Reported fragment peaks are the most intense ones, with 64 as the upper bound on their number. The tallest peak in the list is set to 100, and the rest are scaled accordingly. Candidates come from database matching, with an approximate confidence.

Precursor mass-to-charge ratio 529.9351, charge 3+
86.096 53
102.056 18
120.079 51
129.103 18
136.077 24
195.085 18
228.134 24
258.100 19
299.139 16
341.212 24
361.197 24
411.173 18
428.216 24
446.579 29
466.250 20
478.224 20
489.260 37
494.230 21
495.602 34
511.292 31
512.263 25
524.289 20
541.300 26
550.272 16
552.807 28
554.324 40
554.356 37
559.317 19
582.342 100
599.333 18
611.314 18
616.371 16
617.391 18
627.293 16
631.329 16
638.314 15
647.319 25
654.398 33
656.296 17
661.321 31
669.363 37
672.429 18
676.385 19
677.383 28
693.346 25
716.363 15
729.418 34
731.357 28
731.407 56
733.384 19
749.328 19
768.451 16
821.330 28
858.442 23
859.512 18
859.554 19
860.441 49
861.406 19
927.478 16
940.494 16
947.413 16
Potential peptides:
- AEINILLC[+57.0215]GDPGTSK	probable
Calculated mass: 1586.7974 Da
Mass error: -8.8 ppm
Explained intensity: 16%
Bond coverage: 5 of 14
Source protein: DNA replication licensing factor MCM4 (MCM4, P33991)
Protein positions: 502-516
Order not shown by the fragments: A1-N4, G9-D10, P11-K15
Peaks accounted for: immonium L/I 86.096, y5 489.260, y7 661.321, y8 821.330, b5 541.300, b4 428.216, immonium E 102.056, y1-18 129.103, y8(2+) 411.173

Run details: Species of origin: Homo sapiens. Conditions of this sample: strain: 201B7 induced pluripotent stem cell line (passage 32); material: cell lysate tryptic digest. Digestion of the proteins employed trypsin. Acquisition instrument: TripleTOF 5600.